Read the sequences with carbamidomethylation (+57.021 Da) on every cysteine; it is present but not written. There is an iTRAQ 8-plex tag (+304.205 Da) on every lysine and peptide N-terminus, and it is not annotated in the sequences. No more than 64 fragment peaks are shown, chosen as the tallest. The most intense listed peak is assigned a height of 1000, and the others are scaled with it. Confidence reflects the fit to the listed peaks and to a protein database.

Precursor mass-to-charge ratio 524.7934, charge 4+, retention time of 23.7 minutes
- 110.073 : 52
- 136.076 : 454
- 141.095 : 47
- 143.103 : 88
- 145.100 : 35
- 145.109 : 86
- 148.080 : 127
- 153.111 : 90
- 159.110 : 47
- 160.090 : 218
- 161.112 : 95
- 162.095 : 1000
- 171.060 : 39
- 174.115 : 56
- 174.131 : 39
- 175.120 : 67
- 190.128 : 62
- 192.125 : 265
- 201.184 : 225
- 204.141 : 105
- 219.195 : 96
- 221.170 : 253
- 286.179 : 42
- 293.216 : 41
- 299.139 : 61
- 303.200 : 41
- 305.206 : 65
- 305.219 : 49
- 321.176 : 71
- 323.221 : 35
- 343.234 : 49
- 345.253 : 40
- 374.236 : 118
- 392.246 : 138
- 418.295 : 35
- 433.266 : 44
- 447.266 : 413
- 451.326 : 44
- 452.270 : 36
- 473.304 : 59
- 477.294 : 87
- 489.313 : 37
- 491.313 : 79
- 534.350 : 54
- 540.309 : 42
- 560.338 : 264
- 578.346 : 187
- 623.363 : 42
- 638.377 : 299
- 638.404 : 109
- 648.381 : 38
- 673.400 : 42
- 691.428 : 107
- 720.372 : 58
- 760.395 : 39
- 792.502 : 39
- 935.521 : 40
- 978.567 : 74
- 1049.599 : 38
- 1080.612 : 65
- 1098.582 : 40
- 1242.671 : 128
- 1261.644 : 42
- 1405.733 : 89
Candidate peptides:
1) SVSLYYTGEKGQR | very strong, 99%
Mods: only the fixed ones
Theoretical neutral mass: 2095.1523 Da
Mass error: -3.7 ppm
Matched intensity: 25%
Bond coverage: 9 of 12
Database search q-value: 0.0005
Protein's organism: Mus musculus
Assigned peaks: [(175.12, "y1 +R"), (792.50, "y4 +KGQ"), (978.57, "y6 +GE"), (540.31, "y7^2 +T"), (1242.67, "y8 +Y"), (1405.73, "y9 +Y"), (392.25, "b1 +S"), (491.31, "b2 +V"), (578.35, "b3 +S"), (691.43, "b4 +L"), (452.27, "y5-H2O^2"), (473.30, "b2-H2O"), (560.34, "b3-H2O"), (136.08, "imm. Y")]

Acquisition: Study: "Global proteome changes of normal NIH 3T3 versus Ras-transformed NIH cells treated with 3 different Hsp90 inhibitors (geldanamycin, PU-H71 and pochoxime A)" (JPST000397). Taxonomy: Mus musculus. Recorded for this sample: material: cultured fibroblast cells; time: 24 h treatment; medium: DMEM with 10% fetal bovine serum; mixed in run: normal NIH-3T3 and Ras-transformed NIH-3T3 cells treated with vehicle (DMSO), geldanamycin, PU-H71 or pochoxime A. Digestion of the proteins employed trypsin. The instrument was TripleTOF 5600.